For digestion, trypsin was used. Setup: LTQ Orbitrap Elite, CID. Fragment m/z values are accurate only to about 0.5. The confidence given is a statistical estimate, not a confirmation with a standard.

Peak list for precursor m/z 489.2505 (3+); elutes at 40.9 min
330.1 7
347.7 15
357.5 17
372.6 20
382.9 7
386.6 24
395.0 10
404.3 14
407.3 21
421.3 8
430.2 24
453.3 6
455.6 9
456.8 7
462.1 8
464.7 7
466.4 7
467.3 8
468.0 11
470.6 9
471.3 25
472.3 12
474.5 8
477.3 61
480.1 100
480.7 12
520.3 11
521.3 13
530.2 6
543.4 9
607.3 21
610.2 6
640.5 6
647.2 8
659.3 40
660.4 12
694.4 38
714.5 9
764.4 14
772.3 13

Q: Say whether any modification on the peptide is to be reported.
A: Yes. To report: oxidation on M1 and oxidation on M11.

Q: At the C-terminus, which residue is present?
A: Lysine, written K.

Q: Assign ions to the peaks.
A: 407.3 y3, 520.3 y4, 607.3 y5, 694.4 y6, 347.7 y6 2+, 404.3 y7 2+, 659.3 b5, 330.1 b5 2+, 772.3 b6, 430.2 b7 2+, 421.3 b7-H2O 2+, 464.7 b8-H2O 2+, 521.3 b9-H2O 2+

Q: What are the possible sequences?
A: M(ox)RPEEISSIIM(ox)K
Reliability: high

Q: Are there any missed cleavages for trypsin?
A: None present.

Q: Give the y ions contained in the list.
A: y3, y4, y5, y6 and y7.

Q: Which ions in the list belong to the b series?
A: b5, b6 and b7.